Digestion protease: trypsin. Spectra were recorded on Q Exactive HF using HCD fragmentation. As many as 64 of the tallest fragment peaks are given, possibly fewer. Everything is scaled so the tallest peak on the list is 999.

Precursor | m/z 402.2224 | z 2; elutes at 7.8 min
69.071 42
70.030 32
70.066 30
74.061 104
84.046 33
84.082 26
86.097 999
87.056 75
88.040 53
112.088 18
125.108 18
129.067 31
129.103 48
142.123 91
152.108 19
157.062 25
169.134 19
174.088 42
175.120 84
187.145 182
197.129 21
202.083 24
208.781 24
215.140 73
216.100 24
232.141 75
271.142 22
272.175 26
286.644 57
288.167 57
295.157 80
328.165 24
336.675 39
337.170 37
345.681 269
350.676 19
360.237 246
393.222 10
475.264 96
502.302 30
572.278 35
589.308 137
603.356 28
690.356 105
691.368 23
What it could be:
1) LTDNKGR: fairly high, 90%
2) LTNDKGR: very low, 5%
Calculated mass: 802.4297 Da
Precursor error: +0.7 ppm
Cleavages seen: 5 of 6
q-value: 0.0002
Measured neutral mass: 802.430 Da
Residues whose order the peaks leave open: D3-N4
Fragment matches (first sequence):
69.071 42 unassigned
70.030 32 unassigned
70.066 30 unassigned
74.061 104 immonium T
84.046 33 unassigned
84.082 26 immonium K-NH3
86.097 999 immonium L/I
87.056 75 immonium N
88.040 53 immonium D
112.088 18 immonium R-NH3
125.108 18 unassigned
129.067 31 unassigned
129.103 48 unassigned
142.123 91 unassigned
152.108 19 unassigned
157.062 25 unassigned
169.134 19 unassigned
174.088 42 unassigned
175.120 84 y1
187.145 182 a2
197.129 21 b2-H2O
202.083 24 unassigned
208.781 24 unassigned
215.140 73 b2
216.100 24 unassigned
232.141 75 y2
271.142 22 unassigned
272.175 26 unassigned
286.644 57 y5-NH3^2
288.167 57 unassigned
295.157 80 y5^2
328.165 24 unassigned
336.675 39 y6-H2O^2
337.170 37 y6-NH3^2
345.681 269 y6^2
350.676 19 unassigned
360.237 246 y3
393.222 10 prec-H2O^2
475.264 96 unassigned
502.302 30 unassigned
572.278 35 y5-NH3
589.308 137 y5
603.356 28 unassigned
690.356 105 y6
691.368 23 unassigned